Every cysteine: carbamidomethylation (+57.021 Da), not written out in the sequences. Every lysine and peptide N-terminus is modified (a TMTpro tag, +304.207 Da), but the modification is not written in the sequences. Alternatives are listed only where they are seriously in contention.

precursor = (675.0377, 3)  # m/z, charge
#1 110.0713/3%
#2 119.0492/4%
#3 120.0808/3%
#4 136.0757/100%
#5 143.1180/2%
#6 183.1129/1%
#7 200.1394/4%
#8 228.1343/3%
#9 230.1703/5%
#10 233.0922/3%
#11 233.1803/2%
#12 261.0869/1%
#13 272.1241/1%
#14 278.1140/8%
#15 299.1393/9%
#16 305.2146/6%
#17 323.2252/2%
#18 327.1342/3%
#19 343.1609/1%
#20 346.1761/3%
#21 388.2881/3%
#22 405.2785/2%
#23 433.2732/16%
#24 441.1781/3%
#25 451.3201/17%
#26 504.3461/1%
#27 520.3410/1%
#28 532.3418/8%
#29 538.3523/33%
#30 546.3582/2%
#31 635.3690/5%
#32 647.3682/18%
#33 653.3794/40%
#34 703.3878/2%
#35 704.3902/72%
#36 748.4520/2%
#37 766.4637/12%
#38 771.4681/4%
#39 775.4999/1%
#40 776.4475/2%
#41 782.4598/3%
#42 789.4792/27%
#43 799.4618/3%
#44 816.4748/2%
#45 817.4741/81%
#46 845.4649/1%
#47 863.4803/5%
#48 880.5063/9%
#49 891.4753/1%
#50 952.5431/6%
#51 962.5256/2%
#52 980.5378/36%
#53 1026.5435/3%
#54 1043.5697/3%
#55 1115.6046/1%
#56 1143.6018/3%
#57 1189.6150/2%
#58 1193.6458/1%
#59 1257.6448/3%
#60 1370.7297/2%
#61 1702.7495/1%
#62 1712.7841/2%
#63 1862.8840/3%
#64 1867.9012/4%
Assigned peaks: 451.32 -> y1 +K, 538.35 -> y2 +S, 653.38 -> y3 +D, 766.46 -> y4 +L, 880.51 -> y5 +N, 1043.57 -> y6 +Y, 433.27 -> b1 +Q, 532.34 -> b2 +V, 647.37 -> b3 +D, 704.39 -> b4 +G, 817.47 -> b5 +I, 980.54 -> b6 +Y, 1143.60 -> b7 +Y, 1257.64 -> b8 +N, 1370.73 -> b9 +L, 520.34 -> y2-H2O, 635.37 -> y3-H2O, 748.45 -> y4-H2O, 863.48 -> y5-NH3, 1026.54 -> y6-NH3, 1189.62 -> y7-NH3, 799.46 -> b5-H2O, 962.53 -> b6-H2O, 405.28 -> a1, 504.35 -> a2, 789.48 -> a5, 952.54 -> a6, 1115.60 -> a7, 200.14 -> internal NL-CO, 228.13 -> internal NL, 272.12 -> internal VDG, 278.11 -> internal YN, 299.14 -> internal YY-CO, 327.13 -> internal YY, 343.16 -> internal NLD, 441.18 -> internal YYN, 136.08 -> immonium Y, 305.21 -> intact tag
Hits:
- QVDGIYYNLDSK: 99%
PTMs: only the fixed ones | Theoretical neutral mass: 2022.0919 Da | Mass error: -0.3 ppm | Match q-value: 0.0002 | Residues the ladder does not order: none

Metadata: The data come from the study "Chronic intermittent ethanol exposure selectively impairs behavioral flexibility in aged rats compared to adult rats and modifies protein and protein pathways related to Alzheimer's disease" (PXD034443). The sample was taken from Rattus norvegicus. Recorded for this sample: material: hippocampus; time: young adult (8 weeks old at start); tmt mix: ethanol gavage and water gavage rats; fraction: 1. Cleaved with trypsin. Instrument: Q Exactive HF.